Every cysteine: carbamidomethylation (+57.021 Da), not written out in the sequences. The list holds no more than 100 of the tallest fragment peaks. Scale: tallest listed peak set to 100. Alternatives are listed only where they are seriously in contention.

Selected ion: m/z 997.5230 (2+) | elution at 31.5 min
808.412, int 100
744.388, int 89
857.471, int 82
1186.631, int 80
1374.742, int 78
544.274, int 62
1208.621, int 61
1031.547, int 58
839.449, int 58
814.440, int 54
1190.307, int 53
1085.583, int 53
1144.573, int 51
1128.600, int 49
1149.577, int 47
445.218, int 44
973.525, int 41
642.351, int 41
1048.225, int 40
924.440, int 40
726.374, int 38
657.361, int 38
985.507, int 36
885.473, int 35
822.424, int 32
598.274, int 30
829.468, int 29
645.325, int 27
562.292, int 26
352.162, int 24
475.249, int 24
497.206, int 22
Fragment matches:
mz,ion
808.412,y7
744.388,b7
857.471,b8
1186.631,b11
544.274,b5
839.449,b8-H2O
1085.583,b10
642.351,b12(2+)
726.374,b7-H2O
822.424,b15-NH3(2+)
598.274,y5
645.325,b6
562.292,internal-PLTYS
Sequence: SNKDVTVILDTPLTYSLD
Posterior probability: 90%
Not ruled out: none
Molecular formula: C88H144N20O32 | Monoisotopic mass: 1993.0256 Da | Error: +3.0 ppm | Matched intensity: 46% | Measured neutral mass: 1993.031 Da

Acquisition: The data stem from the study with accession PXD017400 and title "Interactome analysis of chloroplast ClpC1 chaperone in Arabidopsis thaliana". The biological source of the sample is Arabidopsis thaliana. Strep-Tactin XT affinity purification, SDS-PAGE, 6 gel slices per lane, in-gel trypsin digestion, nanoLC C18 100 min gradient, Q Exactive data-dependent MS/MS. Recorded for this sample: material: rosette leaf, StrepTactin affinity eluate. Digest: trypsin. Measured on Q Exactive.